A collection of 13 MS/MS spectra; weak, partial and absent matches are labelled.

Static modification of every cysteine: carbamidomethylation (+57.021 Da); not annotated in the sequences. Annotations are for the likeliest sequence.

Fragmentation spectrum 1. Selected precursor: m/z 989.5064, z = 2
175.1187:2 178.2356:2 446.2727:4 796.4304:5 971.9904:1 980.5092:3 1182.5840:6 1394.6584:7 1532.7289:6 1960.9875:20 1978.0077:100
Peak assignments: y1+ +R = 175.1187; y4+ +VTA = 446.2727; y10+ = 1182.5840; y12+ +PD = 1394.6584; b7+ = 796.4304; b13+ = 1532.7289; precursor-H2O++ = 980.5092; precursor+ = 1978.0077
Possible sequences:
1) QLVSRPDVVEMYDVTAR - high

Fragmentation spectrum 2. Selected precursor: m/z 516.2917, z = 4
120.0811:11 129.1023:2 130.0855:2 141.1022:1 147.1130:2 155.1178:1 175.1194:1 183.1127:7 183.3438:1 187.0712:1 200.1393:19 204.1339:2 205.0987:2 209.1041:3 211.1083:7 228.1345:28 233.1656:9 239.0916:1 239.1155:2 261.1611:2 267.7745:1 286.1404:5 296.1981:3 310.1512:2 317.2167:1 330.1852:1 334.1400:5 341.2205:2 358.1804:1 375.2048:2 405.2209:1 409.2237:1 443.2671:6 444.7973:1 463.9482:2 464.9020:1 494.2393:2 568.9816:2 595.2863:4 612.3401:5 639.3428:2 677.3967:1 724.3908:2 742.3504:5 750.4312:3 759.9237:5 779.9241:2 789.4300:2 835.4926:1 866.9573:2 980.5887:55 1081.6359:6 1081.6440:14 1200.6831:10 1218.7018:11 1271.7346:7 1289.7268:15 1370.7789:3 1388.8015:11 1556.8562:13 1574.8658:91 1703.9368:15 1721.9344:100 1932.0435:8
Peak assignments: y1+ +K = 147.1130; y2+ +G = 204.1339; y3+ +L = 317.2167; y9+ = 980.5887; y10+ +T = 1081.6359; y11+ +H = 1218.7018; y12+ +A = 1289.7268; y13+ +V = 1388.8015; y15+ +GE = 1574.8658; y16+ +F = 1721.9344; y17+++ +L = 612.3401; b2+ +IN = 228.1345; b3+ +L = 341.2205; y1-H2O+ = 129.1023; y1-NH3+ = 130.0855; y11-H2O+ = 1200.6831; y12-H2O+ = 1271.7346; y13-H2O+ = 1370.7789; y15-H2O+ = 1556.8562; y16-H2O+ = 1703.9368; y18-NH3+ = 1932.0435; b2-NH3+ = 211.1083; a2+ = 200.1393; internal GE = 187.0712; internal FG = 205.0987; internal AH = 209.1041; internal LF-CO = 233.1656; internal HT = 239.1155; internal LF = 261.1611; internal GEV = 286.1404; internal AHT = 310.1512; internal FGE = 334.1400; internal NLF = 375.2048; F immonium = 120.0811
Possible sequences:
1) INLFGEVAHTPALRPELGK - very high

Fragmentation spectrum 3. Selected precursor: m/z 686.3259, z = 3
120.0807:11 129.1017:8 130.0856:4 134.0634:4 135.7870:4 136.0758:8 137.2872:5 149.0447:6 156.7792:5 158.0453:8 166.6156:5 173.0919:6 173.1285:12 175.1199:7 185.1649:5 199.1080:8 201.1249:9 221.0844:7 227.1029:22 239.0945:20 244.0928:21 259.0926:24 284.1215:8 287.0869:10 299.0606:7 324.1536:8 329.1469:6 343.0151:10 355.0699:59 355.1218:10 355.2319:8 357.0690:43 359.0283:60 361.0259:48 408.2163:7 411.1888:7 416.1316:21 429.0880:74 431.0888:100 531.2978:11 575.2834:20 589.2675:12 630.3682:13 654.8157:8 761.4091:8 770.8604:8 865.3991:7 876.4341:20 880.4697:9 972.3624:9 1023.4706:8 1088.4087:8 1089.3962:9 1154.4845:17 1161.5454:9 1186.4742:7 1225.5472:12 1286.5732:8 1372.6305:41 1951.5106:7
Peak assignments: y1+ +R = 175.1199; y4+ +NNK = 531.2978; y5+ +V = 630.3682; y6+ +M = 761.4091; y7+ +D = 876.4341; y8+ +M(+15.99) = 1023.4706; y10+ +AM = 1225.5472; y11+ +F = 1372.6305; b2+ +VT = 201.1249; y10-CH4SO+ = 1161.5454; a2+ = 173.1285; F immonium = 120.0807
Possible sequences:
1) VTQDQLFAMM(+15.99)DMVNNKR - high

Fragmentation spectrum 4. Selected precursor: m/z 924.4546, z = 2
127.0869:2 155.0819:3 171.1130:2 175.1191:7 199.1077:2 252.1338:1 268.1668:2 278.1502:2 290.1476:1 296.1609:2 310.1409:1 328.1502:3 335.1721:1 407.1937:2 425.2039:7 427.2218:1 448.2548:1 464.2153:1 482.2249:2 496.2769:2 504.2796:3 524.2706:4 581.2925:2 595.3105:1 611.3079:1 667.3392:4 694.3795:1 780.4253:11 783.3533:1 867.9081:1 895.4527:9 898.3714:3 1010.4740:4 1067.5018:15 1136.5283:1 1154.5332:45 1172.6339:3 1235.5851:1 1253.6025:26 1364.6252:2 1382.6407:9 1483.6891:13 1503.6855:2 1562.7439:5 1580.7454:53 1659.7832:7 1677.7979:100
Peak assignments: y1+ +R = 175.1191; y2+ +D = 290.1476; y4+ +TL = 504.2796; y5+ +Y = 667.3392; y6+ +I = 780.4253; y7+ +D = 895.4527; y8+ +D = 1010.4740; y9+ +G = 1067.5018; y10+ +S = 1154.5332; y11+ +V = 1253.6025; y12+ +E = 1382.6407; y13+ +T = 1483.6891; y14+ +P = 1580.7454; y15+ +P = 1677.7979; y16++ +G = 867.9081; b2+ +LG = 171.1130; b3+ +P = 268.1668; b6+ +PTE = 595.3105; b7+ +V = 694.3795; y10-H2O+ = 1136.5283; y11-H2O+ = 1235.5851; y12-H2O+ = 1364.6252; y14-H2O+ = 1562.7439; y15-H2O+ = 1659.7832; b5-H2O+ = 448.2548; internal GP-CO = 127.0869; internal GP = 155.0819; internal PT = 199.1077; internal GPP = 252.1338; internal PPT-H2O = 278.1502; internal PPT = 296.1609; internal PTE-H2O = 310.1409; internal PTE = 328.1502; internal PPTE = 425.2039; internal PTEV = 427.2218; internal PPTEV = 524.2706; internal PPTEVS = 611.3079
Possible sequences:
1) LGPPTEVSGDDIYTLDR - very high

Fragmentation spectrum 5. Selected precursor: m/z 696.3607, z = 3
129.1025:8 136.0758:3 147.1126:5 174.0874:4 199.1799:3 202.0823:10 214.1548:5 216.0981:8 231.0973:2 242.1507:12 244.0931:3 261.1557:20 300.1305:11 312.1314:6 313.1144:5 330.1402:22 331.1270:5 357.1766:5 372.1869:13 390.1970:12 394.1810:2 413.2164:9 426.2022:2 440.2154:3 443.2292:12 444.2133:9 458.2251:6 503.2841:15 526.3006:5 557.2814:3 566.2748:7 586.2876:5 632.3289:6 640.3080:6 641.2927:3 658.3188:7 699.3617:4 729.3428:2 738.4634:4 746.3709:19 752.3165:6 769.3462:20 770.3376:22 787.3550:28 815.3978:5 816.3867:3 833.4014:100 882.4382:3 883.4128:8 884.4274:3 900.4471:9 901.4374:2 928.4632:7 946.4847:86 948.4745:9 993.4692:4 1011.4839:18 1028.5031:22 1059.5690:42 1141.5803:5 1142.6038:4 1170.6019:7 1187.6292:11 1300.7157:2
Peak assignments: y1+ +K = 147.1126; y2+ +N = 261.1557; y3+ +E = 390.1970; y4+ +L = 503.2841; y5+ +E = 632.3289; y6+ +N = 746.3709; y7+ +S = 833.4014; y8+ +L = 946.4847; y9+ +I = 1059.5690; y10+ +Q = 1187.6292; y11+ +L = 1300.7157; b2+ +NS = 202.0823; b3+ +Q = 330.1402; b4+ +I = 443.2292; b6+ +NT = 658.3188; b7+ +E = 787.3550; b8+ +L = 900.4471; b9+ +Q = 1028.5031; b10+ +I = 1141.5803; y1-H2O+ = 129.1025; y3-H2O+ = 372.1869; y6-NH3+ = 729.3428; y7-H2O+ = 815.3978; y7-NH3+ = 816.3867; y8-H2O+ = 928.4632; y10-NH3+ = 1170.6019; b3-H2O+ = 312.1314; b3-NH3+ = 313.1144; b4-NH3+ = 426.2022; b6-H2O+ = 640.3080; b6-NH3+ = 641.2927; b7-H2O+ = 769.3462; b7-NH3+ = 770.3376; b8-H2O+ = 882.4382; b8-NH3+ = 883.4128; b9-NH3+ = 1011.4839; a2+ = 174.0874; internal QI-CO = 214.1548; internal SQ = 216.0981; internal TE = 231.0973; internal QI = 242.1507; internal NE = 244.0931; internal SNE = 331.1270; internal NEL = 357.1766; internal LSNE = 444.2133; internal INTE = 458.2251
Possible sequences:
1) NSQINTELQILSNELENK - very high

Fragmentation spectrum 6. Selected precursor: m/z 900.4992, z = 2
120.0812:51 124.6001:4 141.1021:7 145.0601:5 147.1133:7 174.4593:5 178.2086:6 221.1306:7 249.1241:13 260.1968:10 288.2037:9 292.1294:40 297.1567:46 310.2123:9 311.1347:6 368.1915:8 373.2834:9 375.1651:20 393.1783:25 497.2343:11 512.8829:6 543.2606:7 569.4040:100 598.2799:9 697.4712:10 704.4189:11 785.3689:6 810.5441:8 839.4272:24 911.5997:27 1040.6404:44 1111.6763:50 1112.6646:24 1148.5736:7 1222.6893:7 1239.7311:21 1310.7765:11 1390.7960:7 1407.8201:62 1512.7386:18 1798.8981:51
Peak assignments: y1+ +K = 147.1133; y2+ +I = 260.1968; y3+ +L = 373.2834; y5+ +PV = 569.4040; y6+ +Q = 697.4712; y7+ +L = 810.5441; y8+ +T = 911.5997; y9+ +E = 1040.6404; y10+ +A = 1111.6763; y11+ +Q = 1239.7311; y12+ +A = 1310.7765; y13+ +P = 1407.8201; y13++ = 704.4189; b2+ +SG = 145.0601; b3+ +F = 292.1294; b4+ +T = 393.1783; y11-NH3+ = 1222.6893; y13-NH3+ = 1390.7960; b4-H2O+ = 375.1651; b6-H2O+ = 543.2606; internal FT-CO = 221.1306; internal FT = 249.1241; internal PAQ = 297.1567; internal PVL = 310.2123; internal PAQA = 368.1915; internal PAQAE = 497.2343; F immonium = 120.0812
Possible sequences:
1) SGFTPAQAETLQPVLIK - very high

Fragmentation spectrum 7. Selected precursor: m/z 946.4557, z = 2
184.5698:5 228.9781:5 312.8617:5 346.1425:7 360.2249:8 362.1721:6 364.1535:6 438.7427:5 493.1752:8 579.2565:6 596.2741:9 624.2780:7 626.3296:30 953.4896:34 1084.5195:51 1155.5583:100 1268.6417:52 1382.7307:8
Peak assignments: y4+ = 360.2249; y6+ +HE = 626.3296; y9+ +AQQ = 953.4896; y10+ +M = 1084.5195; y11+ +A = 1155.5583; y12+ +L = 1268.6417; b3+ +FDT = 364.1535; b5+ +M(+15.99)L = 624.2780; b3-H2O+ = 346.1425; b4-H2O+ = 493.1752; a5+ = 596.2741
Possible sequences:
1) FDTM(+15.99)LLAMAQQHEGGVK - high

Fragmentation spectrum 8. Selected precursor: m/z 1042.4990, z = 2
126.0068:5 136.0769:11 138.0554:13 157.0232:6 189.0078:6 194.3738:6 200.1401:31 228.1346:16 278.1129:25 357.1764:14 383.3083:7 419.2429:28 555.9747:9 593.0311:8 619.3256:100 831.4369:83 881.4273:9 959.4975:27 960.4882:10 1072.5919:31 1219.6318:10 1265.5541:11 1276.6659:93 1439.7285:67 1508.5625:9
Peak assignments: y3+ +PFR = 419.2429; y7+ = 831.4369; y8+ +Q = 959.4975; y9+ +I = 1072.5919; y10+ +F = 1219.6318; y11+ +G = 1276.6659; y12+ +Y = 1439.7285; b2+ +NI = 228.1346; b3+ +E = 357.1764; a2+ = 200.1401; Y immonium = 136.0769
Possible sequences:
1) NIECQYGFIQPDSLPFR - very high

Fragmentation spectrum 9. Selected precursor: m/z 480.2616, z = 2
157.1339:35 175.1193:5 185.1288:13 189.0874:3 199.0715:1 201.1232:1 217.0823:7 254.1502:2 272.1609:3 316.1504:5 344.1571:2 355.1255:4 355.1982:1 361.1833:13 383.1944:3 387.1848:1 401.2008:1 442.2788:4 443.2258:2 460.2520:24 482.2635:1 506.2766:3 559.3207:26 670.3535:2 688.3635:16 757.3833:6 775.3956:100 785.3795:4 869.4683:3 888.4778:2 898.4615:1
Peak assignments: y1+ +R = 175.1193; y3+ +GE = 361.1833; y4+ +V = 460.2520; y5+ +V = 559.3207; y6+ +E = 688.3635; y7+ +S = 775.3956; y8+ +L = 888.4778; b2+ +AL = 185.1288; b3+ +S = 272.1609; b4+ +E = 401.2008; y3-NH3+ = 344.1571; y4-NH3+ = 443.2258; y6-H2O+ = 670.3535; y7-H2O+ = 757.3833; b3-H2O+ = 254.1502; b4-H2O+ = 383.1944; b5-H2O+ = 482.2635; a2+ = 157.1339; internal SE-CO = 189.0874; internal SE-H2O = 199.0715; internal LS = 201.1232; internal SE = 217.0823; internal SEV = 316.1504
Possible sequences:
1) ALSEVVGER - very high

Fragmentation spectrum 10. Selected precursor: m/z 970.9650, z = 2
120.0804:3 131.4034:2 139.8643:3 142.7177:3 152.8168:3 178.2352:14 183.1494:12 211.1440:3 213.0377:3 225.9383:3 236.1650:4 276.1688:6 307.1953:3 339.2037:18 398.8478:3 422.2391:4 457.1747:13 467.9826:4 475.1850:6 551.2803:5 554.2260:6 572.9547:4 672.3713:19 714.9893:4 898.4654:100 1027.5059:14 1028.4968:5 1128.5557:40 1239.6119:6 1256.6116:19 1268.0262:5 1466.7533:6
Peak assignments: y2+ +TR = 276.1688; y6+ = 672.3713; y8+ +PE = 898.4654; y9+ +E = 1027.5059; y10+ +T = 1128.5557; y11+ +Q = 1256.6116; y13+ +PL = 1466.7533; b4+ = 475.1850; b4-H2O+ = 457.1747; b5-H2O+ = 554.2260; internal PL-CO = 183.1494; internal PL = 211.1440; internal PLQ = 339.2037; F immonium = 120.0804
Possible sequences:
1) (-17.03)-QEFSPLQTEPEPVAETR - high

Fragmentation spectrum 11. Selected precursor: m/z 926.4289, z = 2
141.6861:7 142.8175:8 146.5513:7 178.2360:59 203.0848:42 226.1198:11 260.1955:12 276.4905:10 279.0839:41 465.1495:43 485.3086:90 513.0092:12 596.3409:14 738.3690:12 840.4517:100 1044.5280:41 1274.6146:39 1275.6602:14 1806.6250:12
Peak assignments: y2+ +IK = 260.1955; y4+ +PQ = 485.3086; y7+ +PEE = 840.4517; y9+ +GF = 1044.5280; y11+ +TE = 1274.6146; b2+ +M(+15.99)M = 279.0839; b4+ +GE = 465.1495; y5-H2O+ = 596.3409; internal PQ = 226.1198
Possible sequences:
1) M(+15.99)MGELTEGFPEEPQIK - low
2) MM(+15.99)GELTEGFPEEPQIK - very low

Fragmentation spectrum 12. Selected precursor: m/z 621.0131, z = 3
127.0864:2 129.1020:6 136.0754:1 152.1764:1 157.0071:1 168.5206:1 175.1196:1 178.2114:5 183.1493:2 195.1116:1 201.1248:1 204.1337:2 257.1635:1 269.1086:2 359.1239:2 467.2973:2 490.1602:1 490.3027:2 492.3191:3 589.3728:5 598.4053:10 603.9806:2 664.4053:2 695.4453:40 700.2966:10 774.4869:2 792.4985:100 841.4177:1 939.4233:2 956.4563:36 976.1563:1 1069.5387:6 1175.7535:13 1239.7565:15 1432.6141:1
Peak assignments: y2+ +GK = 204.1337; y7+ = 695.4453; y8+ +P = 792.4985; b3+ +AGK = 257.1635; b5+ +PI = 467.2973; b8+ +MNE = 841.4177; b9+ +D = 956.4563; b10+ +I = 1069.5387; y1-H2O+ = 129.1020; b9-NH3+ = 939.4233; internal PP = 195.1116; internal MNED = 490.1602; internal PPPVV = 490.3027; internal PPVVV = 492.3191; internal PPPVVV = 589.3728; internal PIMNED = 700.2966
Possible sequences:
1) AGKPIMNEDIPPPVVVGK - high

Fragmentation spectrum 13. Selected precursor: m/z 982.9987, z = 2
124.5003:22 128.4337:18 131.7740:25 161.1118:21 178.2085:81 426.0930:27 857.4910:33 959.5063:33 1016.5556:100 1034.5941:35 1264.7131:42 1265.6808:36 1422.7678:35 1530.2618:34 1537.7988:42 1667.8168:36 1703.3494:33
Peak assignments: y9+ = 1034.5941; y11+ +ET = 1264.7131; y13+ +SA = 1422.7678; y14+ +D = 1537.7988
Possible sequences:
1) QAVEDSAETSGLQLFITR - low

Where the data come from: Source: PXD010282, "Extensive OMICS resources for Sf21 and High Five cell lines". Species in the dataset: Spodoptera frugiperda and Trichoplusia ni. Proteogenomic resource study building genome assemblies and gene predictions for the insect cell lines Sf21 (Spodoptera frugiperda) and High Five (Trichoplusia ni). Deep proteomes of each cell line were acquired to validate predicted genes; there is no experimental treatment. Peptides were produced with trypsin as the protease. Note that fragments of known charge are reported as if singly charged.